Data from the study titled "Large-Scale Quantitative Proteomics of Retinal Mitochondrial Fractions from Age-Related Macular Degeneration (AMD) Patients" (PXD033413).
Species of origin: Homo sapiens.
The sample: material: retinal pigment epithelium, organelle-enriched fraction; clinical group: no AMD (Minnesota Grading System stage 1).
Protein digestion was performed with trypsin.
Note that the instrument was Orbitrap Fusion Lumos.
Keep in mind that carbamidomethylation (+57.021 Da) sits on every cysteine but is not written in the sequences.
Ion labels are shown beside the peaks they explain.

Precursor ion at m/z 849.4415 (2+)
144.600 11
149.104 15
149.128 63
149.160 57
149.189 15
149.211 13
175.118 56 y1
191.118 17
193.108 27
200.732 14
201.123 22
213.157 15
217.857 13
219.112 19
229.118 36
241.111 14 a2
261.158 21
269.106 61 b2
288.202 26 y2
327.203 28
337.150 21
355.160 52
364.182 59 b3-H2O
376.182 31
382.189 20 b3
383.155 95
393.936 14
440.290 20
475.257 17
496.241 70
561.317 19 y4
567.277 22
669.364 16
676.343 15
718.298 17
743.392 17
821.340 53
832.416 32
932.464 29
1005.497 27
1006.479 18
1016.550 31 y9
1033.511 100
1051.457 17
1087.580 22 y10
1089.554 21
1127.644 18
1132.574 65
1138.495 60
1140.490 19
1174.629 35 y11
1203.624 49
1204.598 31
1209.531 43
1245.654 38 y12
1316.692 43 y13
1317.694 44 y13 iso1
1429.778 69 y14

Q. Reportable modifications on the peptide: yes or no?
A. Modifications to report: none.

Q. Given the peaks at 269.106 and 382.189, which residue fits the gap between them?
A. The interval measures 113.083 and matches leucine or isoleucine (L/I), residue mass 113.084.

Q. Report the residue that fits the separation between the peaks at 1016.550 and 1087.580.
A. Difference 71.030, in line with alanine (A) (residue mass 71.037).

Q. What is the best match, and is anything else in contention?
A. HMLAASAGEVVACLIR, almost certain, 99%

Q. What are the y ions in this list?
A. y1, y2, y4, y9, y10, y11, y12, y13 and y14.

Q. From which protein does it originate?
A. Mitochondrial S-adenosylmethionine carrier protein (SLC25A26, Q70HW3), residues 91 to 106.

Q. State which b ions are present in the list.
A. b2 and b3.

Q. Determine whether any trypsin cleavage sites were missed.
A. No.